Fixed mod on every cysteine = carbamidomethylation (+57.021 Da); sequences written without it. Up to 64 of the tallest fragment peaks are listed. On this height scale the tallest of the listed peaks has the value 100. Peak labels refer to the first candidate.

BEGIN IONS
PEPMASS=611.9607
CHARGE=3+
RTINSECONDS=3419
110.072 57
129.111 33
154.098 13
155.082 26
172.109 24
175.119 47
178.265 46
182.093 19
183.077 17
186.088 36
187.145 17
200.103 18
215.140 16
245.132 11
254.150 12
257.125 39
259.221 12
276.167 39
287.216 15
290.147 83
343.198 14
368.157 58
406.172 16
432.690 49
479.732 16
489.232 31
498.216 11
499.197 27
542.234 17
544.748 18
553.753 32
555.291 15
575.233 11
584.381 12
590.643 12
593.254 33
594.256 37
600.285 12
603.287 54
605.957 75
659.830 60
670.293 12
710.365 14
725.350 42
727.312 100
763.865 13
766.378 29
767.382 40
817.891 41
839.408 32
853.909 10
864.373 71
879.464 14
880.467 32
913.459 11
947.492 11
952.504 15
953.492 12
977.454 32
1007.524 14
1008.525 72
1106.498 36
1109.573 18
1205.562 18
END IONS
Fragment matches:
110.072: imm H
172.109: a2+
175.119: y1+
182.093: b2-H2O+
183.077: b2-NH3+
186.088: internal-GQ
200.103: b2+
245.132: internal-ML
257.125: b3+
290.147: y2+
368.157: b4-NH3+
432.690: y7++
489.232: y8++
498.216: b5-H2O+
499.197: b5-NH3+
542.234: y4+
544.748: y9-H2O++
553.753: y9++
603.287: y10++
605.957: p-H2O+++
659.830: y11++
670.293: y5+
710.365: b7-H2O+
725.350: y12++
727.312: y6+
763.865: b14-H2O++
817.891: y14++
839.408: b8-H2O+
864.373: y7+
977.454: y8+
1106.498: y9+
1205.562: y10+
Peptide call: QAGQMLVEIHGQHDDR - high
Chemical formula: C75H120N26O26S | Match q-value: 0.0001 | Protein: DNA repair protein RecN (recN, Q2K6D1) | Position in protein: 119-134 | Precursor neutral mass: 1832.860 Da | Stretches of unproven order: Q1-A2, H13-D14

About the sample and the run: Source species: Rhizobium etli CFN 42. Experimental condition: strain: CFN42; material: free-living cells; setting: free-living culture; time: 6 h growth; medium: minimal medium with ammonium chloride and succinate. The protein sample was treated with trypsin for digestion. Instrument used: LTQ. Fragmentation used: HCD.